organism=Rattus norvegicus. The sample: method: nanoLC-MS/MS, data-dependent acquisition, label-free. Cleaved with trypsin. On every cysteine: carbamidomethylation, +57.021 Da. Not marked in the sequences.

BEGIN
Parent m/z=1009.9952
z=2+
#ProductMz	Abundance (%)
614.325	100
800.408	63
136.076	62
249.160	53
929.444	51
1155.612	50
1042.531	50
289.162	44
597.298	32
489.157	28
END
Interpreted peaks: 136.076 -> Imm-Y; 249.160 -> a2; 289.162 -> y2; 597.298 -> y5-17; 614.325 -> y5; 800.408 -> y6; 929.444 -> y7; 1042.531 -> y8; 1155.612 -> y9
Suggested sequence: LYSGDNDVILEWPVENR
Conf.: 90%
Theoretical neutral mass: 2017.9745 Da; Bond coverage: 6 of 16; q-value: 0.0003; From protein: Meprin A subunit alpha (Mep1a, Q64230); Species: Rattus norvegicus; Residues whose order the peaks leave open: L1-V8, P13-E15, N16-R17